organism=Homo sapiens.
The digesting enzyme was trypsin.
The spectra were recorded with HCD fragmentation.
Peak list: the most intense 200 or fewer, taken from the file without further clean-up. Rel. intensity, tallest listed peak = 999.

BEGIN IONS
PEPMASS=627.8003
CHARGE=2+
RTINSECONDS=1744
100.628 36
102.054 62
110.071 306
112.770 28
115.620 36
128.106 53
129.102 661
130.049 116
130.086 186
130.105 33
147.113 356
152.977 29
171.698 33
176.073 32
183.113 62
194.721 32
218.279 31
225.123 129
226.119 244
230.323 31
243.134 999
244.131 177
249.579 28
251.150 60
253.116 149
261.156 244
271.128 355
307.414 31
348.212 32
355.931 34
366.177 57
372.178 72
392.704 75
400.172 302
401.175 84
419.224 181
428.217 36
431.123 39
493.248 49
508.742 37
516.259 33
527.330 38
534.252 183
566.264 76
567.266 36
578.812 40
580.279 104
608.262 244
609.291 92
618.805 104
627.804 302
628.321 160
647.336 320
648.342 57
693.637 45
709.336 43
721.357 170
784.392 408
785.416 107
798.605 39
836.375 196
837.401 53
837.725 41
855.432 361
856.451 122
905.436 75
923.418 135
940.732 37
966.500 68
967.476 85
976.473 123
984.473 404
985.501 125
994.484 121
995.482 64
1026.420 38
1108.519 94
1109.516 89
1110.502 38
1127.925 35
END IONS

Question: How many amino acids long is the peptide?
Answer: Its length is 11 residues.

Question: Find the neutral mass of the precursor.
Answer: Multiplying (m/z − 1.00728) by 2 gives a neutral mass of 1253.586 Da.

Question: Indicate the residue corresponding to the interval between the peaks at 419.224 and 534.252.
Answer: Spacing 115.028 -> aspartate (D), residue mass 115.027.

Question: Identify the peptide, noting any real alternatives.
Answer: [+42.0106]-DLEAHIDSANK 0.99

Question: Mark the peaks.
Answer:
- 147.11: y1
- 261.16: y2
- 419.22: y4
- 534.25: y5
- 647.34: y6
- 784.39: y7
- 392.70: y7²⁺
- 855.43: y8
- 428.22: y8²⁺
- 984.47: y9
- 271.13: b2
- 400.17: b3
- 608.26: b5
- 721.36: b6
- 836.38: b7
- 923.42: b8
- 129.10: y1-H2O
- 130.09: y1-NH3
- 244.13: y2-NH3
- 253.12: b2-H2O
- 130.05: a1
- 243.13: a2
- 372.18: a3
- 627.80: precursor²⁺
- 251.15: HI internal
- 366.18: HID internal
- 102.05: Imm-E
- 110.07: Imm-H
- 130.11: y1-H2O M+1
- 401.18: b3 M+1
- 648.34: y6 M+1